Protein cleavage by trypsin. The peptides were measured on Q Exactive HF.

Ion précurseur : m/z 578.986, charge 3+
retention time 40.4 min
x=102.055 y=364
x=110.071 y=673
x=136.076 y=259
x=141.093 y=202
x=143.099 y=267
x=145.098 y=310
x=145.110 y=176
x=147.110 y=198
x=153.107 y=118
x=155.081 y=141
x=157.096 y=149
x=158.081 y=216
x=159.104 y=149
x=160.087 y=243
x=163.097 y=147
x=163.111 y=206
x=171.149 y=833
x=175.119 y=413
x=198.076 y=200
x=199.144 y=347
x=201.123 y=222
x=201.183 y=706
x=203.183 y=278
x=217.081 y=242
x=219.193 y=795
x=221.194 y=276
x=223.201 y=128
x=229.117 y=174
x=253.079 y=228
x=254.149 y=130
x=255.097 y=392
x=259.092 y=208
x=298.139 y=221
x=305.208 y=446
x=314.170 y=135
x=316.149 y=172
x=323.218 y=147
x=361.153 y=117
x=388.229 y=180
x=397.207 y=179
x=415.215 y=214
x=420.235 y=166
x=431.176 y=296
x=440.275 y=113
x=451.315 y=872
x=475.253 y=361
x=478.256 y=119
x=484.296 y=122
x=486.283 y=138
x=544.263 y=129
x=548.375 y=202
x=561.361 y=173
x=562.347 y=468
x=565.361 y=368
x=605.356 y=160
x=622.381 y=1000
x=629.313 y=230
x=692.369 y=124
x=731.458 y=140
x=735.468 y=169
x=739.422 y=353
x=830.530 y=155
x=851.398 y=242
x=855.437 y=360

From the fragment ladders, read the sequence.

The precursor has m/z 578.986 and charge 3+, which gives a neutral mass of 1733.936 Da.

Start at 19.018 (water plus a proton) and follow the y series from the C-terminus:
y1 451.315: +432.297 = K(+304.21)
y2 565.361: +114.046 = N
y3 622.381: +57.020 = G
y4 735.468: +113.087 = L/I
Delta mass, final y ion to intact peptide (MH+): 999.48 = a stretch of undetermined residues

b-ion series, N-terminus onward, starting at 1.007 (a proton):
b2 199.144: +198.137 = maybe V + V
b3 314.170: +115.026 = D
b4 415.215: +101.045 = T
b6 629.313: +214.098 = a gap (could be D + V, in either order)

Across the two ladders, b 629.313 to the complement of y 735.468: 371.17 = a stretch of undetermined residues

That gives [198.137 Da]DT[214.098 Da][371.17 Da]LGNK(itraq8); these steps do not settle the rest. L = Leu or Ile.

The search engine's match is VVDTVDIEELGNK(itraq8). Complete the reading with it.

198.137: VV, 198.137 by calculation
214.098: VD, 214.095 by calculation
371.17: IEE, 371.169 by calculation
Whole peptide: calculated 1733.935 Da, measured 1733.936.

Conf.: 99%
Annotation:
mz,ion
102.06,imm(E)
171.15,a2
199.14,b2
298.14,int(VDT-H2O)
314.17,b3
316.15,int(VDT)
397.21,b4-H2O
415.22,b4
431.18,int(DTVD)
451.32,y1
565.36,y2
605.36,y3-NH3
622.38,y3
629.31,b6
735.47,y4